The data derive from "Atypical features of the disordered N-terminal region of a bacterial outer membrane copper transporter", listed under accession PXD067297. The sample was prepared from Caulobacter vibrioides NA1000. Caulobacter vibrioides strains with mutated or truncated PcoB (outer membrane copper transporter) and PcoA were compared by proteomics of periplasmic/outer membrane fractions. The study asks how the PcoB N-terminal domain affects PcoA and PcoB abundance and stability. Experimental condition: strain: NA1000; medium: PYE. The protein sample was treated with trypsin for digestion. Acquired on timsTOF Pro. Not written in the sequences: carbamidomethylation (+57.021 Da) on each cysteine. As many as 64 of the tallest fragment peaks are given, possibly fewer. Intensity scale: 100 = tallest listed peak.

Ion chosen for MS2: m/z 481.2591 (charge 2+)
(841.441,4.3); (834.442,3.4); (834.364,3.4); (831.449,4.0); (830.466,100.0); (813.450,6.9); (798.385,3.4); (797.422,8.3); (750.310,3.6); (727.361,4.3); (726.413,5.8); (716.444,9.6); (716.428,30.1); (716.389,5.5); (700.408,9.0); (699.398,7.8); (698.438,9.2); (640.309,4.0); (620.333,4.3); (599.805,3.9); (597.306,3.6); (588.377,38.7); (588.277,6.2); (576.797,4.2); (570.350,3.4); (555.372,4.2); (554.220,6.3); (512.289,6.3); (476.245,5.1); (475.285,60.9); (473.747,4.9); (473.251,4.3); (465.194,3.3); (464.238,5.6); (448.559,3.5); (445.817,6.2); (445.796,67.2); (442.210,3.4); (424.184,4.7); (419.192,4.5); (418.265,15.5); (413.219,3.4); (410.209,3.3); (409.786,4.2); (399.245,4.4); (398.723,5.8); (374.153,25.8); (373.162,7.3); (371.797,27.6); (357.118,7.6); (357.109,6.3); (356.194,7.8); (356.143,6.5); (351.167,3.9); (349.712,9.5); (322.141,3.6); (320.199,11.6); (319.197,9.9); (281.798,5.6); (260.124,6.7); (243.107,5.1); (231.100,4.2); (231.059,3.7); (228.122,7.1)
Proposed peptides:
#1 MNQLGVTAK (confidence 99%)
Formula: C40H72N12O13S
Calculated monoisotopic mass: 960.5063 Da
Intensity explained: 50%
Backbone bonds with an ion: 6 of 8
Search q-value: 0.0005
Source protein: D-xylose 1-dehydrogenase (CCNA_03279, A0A0H3CBY5)
Position in protein: 52-60
Taxon: Caulobacter vibrioides
Stretches of unproven order: T7-K9
Fragment assignments:
830.466,y(8)
475.285,y(5)
588.377,y(6)
716.428,y(7)
374.153,b(3)
418.265,y(4)
319.197,y(3)
349.712,y(7)-H2O++
356.194,internal NQL
699.398,y(7)-NH3
357.118,b(3)-NH3
813.450,y(8)-NH3
356.143,b(3)-H2O
243.107,internal NQ
570.350,y(6)-H2O
798.385,b(8)-NH3